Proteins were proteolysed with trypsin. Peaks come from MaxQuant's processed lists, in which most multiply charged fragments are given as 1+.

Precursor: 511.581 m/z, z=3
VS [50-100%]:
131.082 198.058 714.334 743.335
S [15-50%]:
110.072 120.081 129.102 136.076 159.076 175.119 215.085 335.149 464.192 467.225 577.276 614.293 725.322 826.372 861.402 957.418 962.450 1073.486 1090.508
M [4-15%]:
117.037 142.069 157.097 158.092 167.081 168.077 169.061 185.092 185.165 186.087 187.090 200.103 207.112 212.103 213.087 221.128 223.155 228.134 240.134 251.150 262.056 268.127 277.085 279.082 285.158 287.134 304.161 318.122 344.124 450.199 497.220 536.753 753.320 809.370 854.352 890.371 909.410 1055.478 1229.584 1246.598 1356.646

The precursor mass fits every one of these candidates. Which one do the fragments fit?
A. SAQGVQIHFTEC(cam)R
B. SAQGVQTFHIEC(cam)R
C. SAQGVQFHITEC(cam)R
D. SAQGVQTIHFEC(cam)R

Selected: B, SAQGVQTFHIEC(cam)R. How many b and y ions does each candidate match? 9 for A, 12 for B, 9 for C and 10 for D.

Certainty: high
Fragment assignments:
| m/z | ion |
|---|---|
| 131.082 | a2 |
| 714.334 | y5 |
| 110.072 | imm H |
| 175.119 | y1 |
| 1073.486 | y8-NH3 |
| 577.276 | y4 |
| 962.450 | y7 |
| 335.149 | y2 |
| 861.402 | y6 |
| 159.076 | b2 |
| 464.192 | y3 |
| 129.102 | internal-GV-CO |
| 120.081 | imm F |
| 1090.508 | y8 |
| 1356.646 | y11-H2O |
| 1246.598 | y10 |
| 536.753 | y8-H2O++ |
| 158.092 | y1-NH3 |
| 287.134 | b3 |
| 157.097 | internal-GV |
| 186.087 | internal-QG |
| 168.077 | y2++ |
| 251.150 | internal-HI |
| 223.155 | internal-HI-CO |
| 318.122 | y2-NH3 |
| 200.103 | internal-AQ |
| 228.134 | internal-VQ |